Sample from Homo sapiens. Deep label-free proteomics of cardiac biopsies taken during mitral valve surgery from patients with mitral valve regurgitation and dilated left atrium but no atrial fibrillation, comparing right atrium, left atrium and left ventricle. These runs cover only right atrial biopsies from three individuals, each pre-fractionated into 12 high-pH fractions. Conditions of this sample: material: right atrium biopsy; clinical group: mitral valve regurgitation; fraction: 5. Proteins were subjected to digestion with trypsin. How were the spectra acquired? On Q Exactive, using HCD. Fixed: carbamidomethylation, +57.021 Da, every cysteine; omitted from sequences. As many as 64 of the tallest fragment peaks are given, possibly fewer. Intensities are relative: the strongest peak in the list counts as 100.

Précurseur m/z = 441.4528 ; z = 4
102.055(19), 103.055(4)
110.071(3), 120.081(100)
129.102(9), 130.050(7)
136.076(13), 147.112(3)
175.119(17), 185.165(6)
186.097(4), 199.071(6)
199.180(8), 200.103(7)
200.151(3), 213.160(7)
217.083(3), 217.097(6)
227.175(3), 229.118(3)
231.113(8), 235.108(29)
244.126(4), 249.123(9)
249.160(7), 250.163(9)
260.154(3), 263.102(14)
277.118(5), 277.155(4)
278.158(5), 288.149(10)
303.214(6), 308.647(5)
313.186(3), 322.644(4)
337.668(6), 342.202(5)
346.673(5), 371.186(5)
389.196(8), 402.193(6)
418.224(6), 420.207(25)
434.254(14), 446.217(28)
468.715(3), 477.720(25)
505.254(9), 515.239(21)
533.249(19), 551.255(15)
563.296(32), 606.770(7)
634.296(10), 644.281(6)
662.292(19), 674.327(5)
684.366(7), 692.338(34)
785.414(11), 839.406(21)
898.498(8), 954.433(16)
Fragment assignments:
* 102.06 = imm(E)
* 120.08 = imm(F)
* 175.12 = y1
* 186.10 = b3-H2O²⁺
* 199.07 = int SE-H2O
* 217.08 = int SE
* 235.11 = int FD-CO
* 249.12 = int EF-CO
* 260.15 = a2
* 263.10 = int FD
* 277.12 = int EF
* 288.15 = b2
* 303.21 = y2
* 322.64 = b6-H2O²⁺
* 337.67 = y5-H2O²⁺
* 346.67 = y5²⁺
* 371.19 = b3-H2O
* 389.20 = b3
* 418.22 = a4
* 420.21 = y6²⁺
* 434.25 = y3
* 446.22 = b4
* 468.72 = y7-H2O²⁺
* 477.72 = y7²⁺
* 505.25 = a5
* 515.24 = b5-H2O
* 533.25 = b5
* 551.26 = y8²⁺
* 563.30 = y4
* 606.77 = y9-H2O²⁺
* 634.30 = a6
* 644.28 = b6-H2O
* 662.29 = b6
* 674.33 = y5-H2O
* 692.34 = y5
* 839.41 = y6
* 954.43 = y7
Assignment: RMTGSEFDFEEMKR
Estimated confidence: 99%
PTMs: none | Error: +0.4 ppm | Matched intensity: 78% | Cleavages seen: 12 of 13 | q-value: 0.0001 | Observed mass: 1761.782 Da